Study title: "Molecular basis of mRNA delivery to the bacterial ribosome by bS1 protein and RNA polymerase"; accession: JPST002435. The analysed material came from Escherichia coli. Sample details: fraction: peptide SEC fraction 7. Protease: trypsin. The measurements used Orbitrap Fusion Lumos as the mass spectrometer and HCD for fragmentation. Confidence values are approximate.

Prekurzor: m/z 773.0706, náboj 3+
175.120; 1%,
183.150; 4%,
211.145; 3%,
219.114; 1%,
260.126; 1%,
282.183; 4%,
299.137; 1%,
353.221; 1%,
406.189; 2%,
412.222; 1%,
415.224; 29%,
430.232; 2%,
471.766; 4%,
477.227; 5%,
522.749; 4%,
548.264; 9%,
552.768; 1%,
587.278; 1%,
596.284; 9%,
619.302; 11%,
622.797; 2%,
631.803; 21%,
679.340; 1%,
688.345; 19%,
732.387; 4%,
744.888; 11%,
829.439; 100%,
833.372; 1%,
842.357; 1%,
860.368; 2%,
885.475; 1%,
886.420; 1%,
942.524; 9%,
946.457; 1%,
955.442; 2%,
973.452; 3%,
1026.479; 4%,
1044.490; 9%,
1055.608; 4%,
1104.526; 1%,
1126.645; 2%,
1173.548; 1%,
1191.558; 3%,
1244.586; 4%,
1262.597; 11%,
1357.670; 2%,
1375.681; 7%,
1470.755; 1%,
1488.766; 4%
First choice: SATGLDEDALAFALLPLAAAC[+57.0215]AR, probability 99%
PTMs: carbamidomethylation on C21 | Calculated monoisotopic mass: 2316.1784 Da | Mass error: +5.0 ppm | Explained intensity: 77% | Bond coverage: 15 of 22 | Protein's organism: Escherichia coli
Marked peaks: y1 (175.120), internal-LP-CO (183.150), internal-LP (211.145), internal-AF (219.114), b3 (260.126), internal-PLA (282.183), b4-H2O (299.137), internal-PLAA (353.221), y3 (406.189), b5-H2O (412.222), y8(2+) (415.224), b5 (430.232), y9(2+) (471.766), y4 (477.227), y5 (548.264), y6 (619.302), y7 (732.387), y8 (829.439), b9-H2O (842.357), b9 (860.368), y9 (942.524), b10-H2O (955.442), b10 (973.452), b11-H2O (1026.479), b11 (1044.490), y10 (1055.608), y11 (1126.645), b12-H2O (1173.548), b12 (1191.558), b13-H2O (1244.586), b13 (1262.597), b14-H2O (1357.670), b14 (1375.681), b15-H2O (1470.755), b15 (1488.766)